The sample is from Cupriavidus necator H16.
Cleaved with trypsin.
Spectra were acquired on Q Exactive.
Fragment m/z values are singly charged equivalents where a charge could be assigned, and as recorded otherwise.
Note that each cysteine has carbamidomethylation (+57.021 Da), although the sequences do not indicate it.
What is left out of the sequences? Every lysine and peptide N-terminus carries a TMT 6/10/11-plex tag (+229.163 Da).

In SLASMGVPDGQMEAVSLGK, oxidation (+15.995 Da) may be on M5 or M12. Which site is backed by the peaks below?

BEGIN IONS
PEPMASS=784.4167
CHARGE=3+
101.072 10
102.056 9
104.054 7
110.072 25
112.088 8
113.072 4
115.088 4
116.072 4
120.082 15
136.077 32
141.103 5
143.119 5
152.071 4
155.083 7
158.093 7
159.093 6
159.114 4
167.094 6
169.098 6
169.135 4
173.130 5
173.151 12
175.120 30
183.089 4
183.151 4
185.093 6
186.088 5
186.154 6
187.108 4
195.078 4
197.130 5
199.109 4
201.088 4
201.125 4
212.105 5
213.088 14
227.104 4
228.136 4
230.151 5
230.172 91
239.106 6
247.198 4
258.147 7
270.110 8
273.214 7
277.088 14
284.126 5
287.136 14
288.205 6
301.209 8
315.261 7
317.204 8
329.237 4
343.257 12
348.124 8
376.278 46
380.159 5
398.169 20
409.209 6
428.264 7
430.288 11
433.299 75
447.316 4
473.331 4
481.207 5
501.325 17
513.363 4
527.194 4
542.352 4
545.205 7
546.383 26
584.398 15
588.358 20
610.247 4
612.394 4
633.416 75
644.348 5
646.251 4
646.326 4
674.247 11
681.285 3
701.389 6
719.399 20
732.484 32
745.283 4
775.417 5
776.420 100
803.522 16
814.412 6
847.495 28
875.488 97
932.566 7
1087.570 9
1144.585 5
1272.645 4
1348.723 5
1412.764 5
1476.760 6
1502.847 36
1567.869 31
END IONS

A fit to b5 at 719.399, b6 at 776.420 and b7 at 875.488 is obtained with M12 and not with M5. Site = M12; peptide = SLASMGVPDGQM[+15.9949]EAVSLGK.

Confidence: 0.99
Fragment assignments: 776.420 b6 | 875.488 b7 | 230.172 tag ion | 433.299 y2 | 633.416 y4 | 376.278 y1 | 732.484 y5 | 847.495 a7 | 546.383 y3 | 588.358 b4 | 398.169 internal PDGQ | 719.399 b5 | 501.325 b3 | 803.522 y6 | 277.088 internal M[+15.9949]E | 213.088 internal PD | 674.247 internal PDGQM[+15.9949]E | 430.288 b2 | 101.072 immonium Q | 1087.570 b9 | 102.056 immonium E | 317.204 b1 | 348.124 internal M[+15.9949]EA | 270.110 internal PDG | 158.093 internal GQ-CO | 104.054 immonium M | 258.147 internal AVS | 932.566 y7 | 545.205 internal PDGQM[+15.9949] | 185.093 internal PD-CO | 701.389 b5-H2O | 1476.760 y12 | 169.098 internal VS-H2O | 173.130 internal SL-CO | 1412.764 y12-CH4SO | 1144.585 b10 | 197.130 internal VP | 186.088 internal GQ | 201.088 internal EA | 473.331 a3 | 169.135 internal VP-CO | 159.114 internal VS-CO | 187.108 internal VS | 201.125 internal SL | 1272.645 b11